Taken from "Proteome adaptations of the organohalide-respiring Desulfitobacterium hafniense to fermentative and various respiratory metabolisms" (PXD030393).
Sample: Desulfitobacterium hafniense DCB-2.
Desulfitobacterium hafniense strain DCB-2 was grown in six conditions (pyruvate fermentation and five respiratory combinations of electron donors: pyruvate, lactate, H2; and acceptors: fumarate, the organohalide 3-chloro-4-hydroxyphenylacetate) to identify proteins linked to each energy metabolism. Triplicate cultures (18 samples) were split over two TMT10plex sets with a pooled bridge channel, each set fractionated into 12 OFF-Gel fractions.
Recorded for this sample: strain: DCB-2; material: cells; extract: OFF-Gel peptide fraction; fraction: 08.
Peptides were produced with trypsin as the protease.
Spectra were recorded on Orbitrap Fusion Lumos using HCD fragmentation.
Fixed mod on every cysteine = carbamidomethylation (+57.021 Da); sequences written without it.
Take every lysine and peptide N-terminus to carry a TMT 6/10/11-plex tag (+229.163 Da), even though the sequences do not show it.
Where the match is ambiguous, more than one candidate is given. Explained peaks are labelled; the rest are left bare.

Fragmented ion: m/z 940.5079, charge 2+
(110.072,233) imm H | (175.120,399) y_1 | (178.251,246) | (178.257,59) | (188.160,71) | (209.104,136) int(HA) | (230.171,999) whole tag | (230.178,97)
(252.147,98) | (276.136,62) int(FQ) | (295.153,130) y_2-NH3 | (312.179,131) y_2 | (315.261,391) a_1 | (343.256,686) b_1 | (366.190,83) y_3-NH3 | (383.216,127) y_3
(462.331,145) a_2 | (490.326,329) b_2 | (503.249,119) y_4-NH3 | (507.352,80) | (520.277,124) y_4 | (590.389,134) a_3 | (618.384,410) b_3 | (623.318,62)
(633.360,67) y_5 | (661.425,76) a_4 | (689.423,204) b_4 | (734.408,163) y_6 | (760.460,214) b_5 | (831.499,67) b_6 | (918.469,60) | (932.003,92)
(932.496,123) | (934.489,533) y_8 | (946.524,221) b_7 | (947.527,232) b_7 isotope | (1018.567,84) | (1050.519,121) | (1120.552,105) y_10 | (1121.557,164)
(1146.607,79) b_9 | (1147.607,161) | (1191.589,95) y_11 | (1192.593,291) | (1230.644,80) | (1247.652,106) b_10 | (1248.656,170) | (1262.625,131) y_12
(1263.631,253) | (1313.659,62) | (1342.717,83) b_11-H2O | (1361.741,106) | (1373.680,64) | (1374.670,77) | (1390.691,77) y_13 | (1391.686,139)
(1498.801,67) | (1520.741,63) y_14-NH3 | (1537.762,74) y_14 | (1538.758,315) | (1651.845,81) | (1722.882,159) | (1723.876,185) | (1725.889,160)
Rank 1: LFQAAADAETLHAHR (high)
Calculated monoisotopic mass: 1878.9903 Da | Share of listed intensity explained: 66% | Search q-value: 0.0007 | Protein: Rubrerythrin (Dhaf_2295, B8FT92) | Residues: 42-56 | Neutral mass: 1879.001 Da | Residues the ladder does not order: A8-E9